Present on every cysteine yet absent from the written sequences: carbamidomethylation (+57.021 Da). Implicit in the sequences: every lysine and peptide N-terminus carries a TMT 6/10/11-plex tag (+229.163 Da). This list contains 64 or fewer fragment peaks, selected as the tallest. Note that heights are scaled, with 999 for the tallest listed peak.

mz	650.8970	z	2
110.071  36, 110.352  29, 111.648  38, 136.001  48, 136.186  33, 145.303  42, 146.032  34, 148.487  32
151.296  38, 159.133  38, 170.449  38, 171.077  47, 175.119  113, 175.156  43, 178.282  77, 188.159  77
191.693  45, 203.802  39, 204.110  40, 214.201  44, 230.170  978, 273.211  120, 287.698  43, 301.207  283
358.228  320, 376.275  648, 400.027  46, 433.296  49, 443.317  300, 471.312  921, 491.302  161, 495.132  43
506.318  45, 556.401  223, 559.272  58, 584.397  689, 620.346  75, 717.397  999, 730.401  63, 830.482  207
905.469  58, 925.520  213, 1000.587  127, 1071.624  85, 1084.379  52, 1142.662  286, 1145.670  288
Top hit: AGLLPEDK
Confidence: high, 99%
Other possibilities: n/a
PTMs: only the fixed ones
Precursor error: -0.7 ppm
Bonds covered: 7 of 7
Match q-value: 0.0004
Matched peaks: whole tag = 230.17; a1 = 273.21; b1 = 301.21; b2 = 358.23; y1 = 376.28; a3 = 443.32; b3 = 471.31; y2 = 491.30; a4 = 556.40; b4 = 584.40; y3 = 620.35; y4 = 717.40; y5 = 830.48; b7 = 925.52; y7 = 1000.59

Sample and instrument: The peptides result from digestion with trypsin. The measurements were made on Orbitrap Fusion Lumos.